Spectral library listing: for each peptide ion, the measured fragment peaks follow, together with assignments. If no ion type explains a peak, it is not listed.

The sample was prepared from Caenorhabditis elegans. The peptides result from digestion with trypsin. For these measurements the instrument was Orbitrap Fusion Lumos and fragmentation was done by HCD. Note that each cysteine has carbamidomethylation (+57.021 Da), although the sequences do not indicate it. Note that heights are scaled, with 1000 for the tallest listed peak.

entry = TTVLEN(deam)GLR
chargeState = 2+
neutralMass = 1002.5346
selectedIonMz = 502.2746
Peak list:
157.1101,10 y1-H2O;
173.1289,71 internal TV-CO;
175.1082,259 a2;
185.0926,296 b2-H2O;
185.1653,85 internal VL-CO;
201.1241,57 internal TV;
203.1032,284 b2;
213.1607,49 internal VL;
215.1400,28 internal LE-CO;
243.1342,35 internal LE;
284.1617,362 b3-H2O;
288.2034,28 y2;
302.1720,85 b3;
342.2021,10 internal VLE;
345.2260,417 y3;
351.6932,22 y6²⁺;
442.2439,37 y4-H2O;
443.2279,54 y4-NH3;
460.2533,444 y4;
571.2857,66 y5-H2O;
589.2964,676 y5;
684.3688,18 y6-H2O;
685.3544,27 y6-NH3;
702.3802,1000 y6;
783.4346,14 y7-H2O;
801.4485,860 y7;
902.4975,55 y8
Reliability: confident, 99%

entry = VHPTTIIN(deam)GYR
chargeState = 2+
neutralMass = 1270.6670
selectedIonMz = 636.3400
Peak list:
110.0716,30 immonium H;
175.1201,36 y1;
209.1402,159 a2;
237.1352,500 b2;
395.2057,227 y3;
510.2338,105 y4;
736.4028,32 y6;
837.4482,84 y7;
938.4951,65 y8;
1017.5323,53 y9-H2O;
1035.5515,1000 y9
Reliability: confident, 99%